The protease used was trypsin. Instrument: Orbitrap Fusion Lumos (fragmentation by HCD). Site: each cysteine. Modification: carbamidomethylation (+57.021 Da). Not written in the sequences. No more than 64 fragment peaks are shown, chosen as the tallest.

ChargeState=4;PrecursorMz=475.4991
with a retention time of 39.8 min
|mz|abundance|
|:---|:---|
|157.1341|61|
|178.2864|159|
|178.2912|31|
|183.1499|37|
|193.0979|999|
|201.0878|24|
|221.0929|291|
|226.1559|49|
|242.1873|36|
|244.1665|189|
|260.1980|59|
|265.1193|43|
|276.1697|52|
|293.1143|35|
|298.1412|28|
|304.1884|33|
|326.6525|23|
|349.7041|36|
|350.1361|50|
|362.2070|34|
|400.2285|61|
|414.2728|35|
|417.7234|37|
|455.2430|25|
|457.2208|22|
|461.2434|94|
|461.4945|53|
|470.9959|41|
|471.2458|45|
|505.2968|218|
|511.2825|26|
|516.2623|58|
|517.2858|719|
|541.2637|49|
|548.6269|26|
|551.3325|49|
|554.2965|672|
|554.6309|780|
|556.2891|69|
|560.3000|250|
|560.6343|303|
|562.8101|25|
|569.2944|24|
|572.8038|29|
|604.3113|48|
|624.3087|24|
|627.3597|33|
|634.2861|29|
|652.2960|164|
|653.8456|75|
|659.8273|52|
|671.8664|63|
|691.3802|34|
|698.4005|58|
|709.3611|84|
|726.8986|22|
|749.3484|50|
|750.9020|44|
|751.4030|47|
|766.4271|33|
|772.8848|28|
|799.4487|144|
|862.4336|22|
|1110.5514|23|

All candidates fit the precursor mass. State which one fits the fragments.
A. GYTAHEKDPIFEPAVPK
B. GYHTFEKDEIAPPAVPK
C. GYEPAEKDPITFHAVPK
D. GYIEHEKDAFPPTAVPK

Option C: GYEPAEKDPITFHAVPK.

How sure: 99%
Annotation: a(2) = 193.0979, AE internal = 201.0878, b(2) = 221.0929, y(2)-18 = 226.1559, y(2) = 244.1665, YE-28 internal = 265.1193, y(5)^2 = 276.1697, YE internal = 293.1143, EPA internal = 298.1412, y(6)^2 = 349.7041, b(3) = 350.1361, ITF internal = 362.2070, y(7)^2 = 400.2285, y(4) = 414.2728, FHAV internal = 455.2430, TFHA internal = 457.2208, y(16)^4 = 461.2434, y(16)^4 isotope = 461.4945, parent-18^4 = 470.9959, parent-17^4 = 471.2458, y(9)^2 = 505.2968, y(14)^3 = 517.2858, PAEKD internal = 541.2637, y(5) = 551.3325, y(10)-17^2 = 554.2965, y(15)^3 = 560.3000, y(15)^3 isotope = 560.6343, y(10)^2 = 562.8101, y(12)^2 = 691.3802, y(6) = 698.4005, y(13)^2 = 726.8986, y(14)-18^2 = 766.4271, y(7) = 799.4487